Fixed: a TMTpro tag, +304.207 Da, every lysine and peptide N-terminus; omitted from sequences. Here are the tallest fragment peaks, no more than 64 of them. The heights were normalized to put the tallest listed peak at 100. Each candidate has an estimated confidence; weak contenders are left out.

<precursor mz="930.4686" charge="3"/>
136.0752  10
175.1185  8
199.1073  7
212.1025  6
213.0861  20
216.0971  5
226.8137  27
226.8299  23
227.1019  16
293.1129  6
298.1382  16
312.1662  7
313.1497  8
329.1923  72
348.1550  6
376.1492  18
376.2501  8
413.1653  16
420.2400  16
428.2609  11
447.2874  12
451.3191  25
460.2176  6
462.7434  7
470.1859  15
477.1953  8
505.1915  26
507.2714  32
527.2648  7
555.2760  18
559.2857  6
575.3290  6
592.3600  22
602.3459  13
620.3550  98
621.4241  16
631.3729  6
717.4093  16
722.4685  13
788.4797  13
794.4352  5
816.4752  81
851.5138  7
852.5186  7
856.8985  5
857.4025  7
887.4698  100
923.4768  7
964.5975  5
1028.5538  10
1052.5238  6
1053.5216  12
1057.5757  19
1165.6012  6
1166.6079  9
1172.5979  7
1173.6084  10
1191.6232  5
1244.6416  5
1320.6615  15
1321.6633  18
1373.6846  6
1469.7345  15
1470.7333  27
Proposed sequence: DSIPVPDYEPEADGIPNTFVPGR
Probability: 99%
Mods: only the fixed ones | Elemental formula: C119[13C]7H190N28[15N]2O41 | Mass error: -1.5 ppm | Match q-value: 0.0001 | Neutral mass: 2788.384 Da | Stretches of unproven order: P6-D7, P10-A12, G14-I15, P16-T18, P21-G22
Matched peaks:
136.0752  10 "imm(Y)"
175.1185  8 "y1+"
199.1073  7 "internal EP-CO"
212.1025  6 "internal PN"
213.0861  20 "internal PD"
216.0971  5 "internal NT"
226.8137  27 "unknown"
226.8299  23 "unknown"
227.1019  16 "internal EP"
293.1129  6 "internal YE"
298.1382  16 "internal PEA"
312.1662  7 "y3-NH3+"
313.1497  8 "internal PNT"
329.1923  72 "y3+"
348.1550  6 "unknown"
376.1492  18 "internal PDY"
376.2501  8 "unknown"
413.1653  16 "internal PEAD"
420.2400  16 "b1+"
428.2609  11 "y4+"
447.2874  12 "unknown"
451.3191  25 "unknown"
460.2176  6 "internal PNTF"
462.7434  7 "unknown"
470.1859  15 "internal PEADG"
477.1953  8 "unknown"
505.1915  26 "internal PDYE"
507.2714  32 "b2+"
527.2648  7 "unknown"
555.2760  18 "unknown"
559.2857  6 "internal PNTFV"
575.3290  6 "y5+"
592.3600  22 "a3+"
602.3459  13 "b3-H2O+"
620.3550  98 "b3+"
621.4241  16 "unknown"
631.3729  6 "unknown"
717.4093  16 "b4+"
722.4685  13 "unknown"
788.4797  13 "a5+"
794.4352  5 "unknown"
816.4752  81 "b5+"
851.5138  7 "unknown"
852.5186  7 "unknown"
856.8985  5 "unknown"
857.4025  7 "unknown"
887.4698  100 "y8+"
923.4768  7 "unknown"
964.5975  5 "unknown"
1028.5538  10 "b7+"
1052.5238  6 "unknown"
1053.5216  12 "unknown"
1057.5757  19 "y10+"
1165.6012  6 "unknown"
1166.6079  9 "unknown"
1172.5979  7 "y11+"
1173.6084  10 "b8-H2O+"
1191.6232  5 "b8+"
1244.6416  5 "unknown"
1320.6615  15 "b9+"
1321.6633  18 "b9+ isotope"
1373.6846  6 "unknown"
1469.7345  15 "y14+"
1470.7333  27 "unknown"

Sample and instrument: Digestion: trypsin. MS/MS acquired on Orbitrap Fusion Lumos.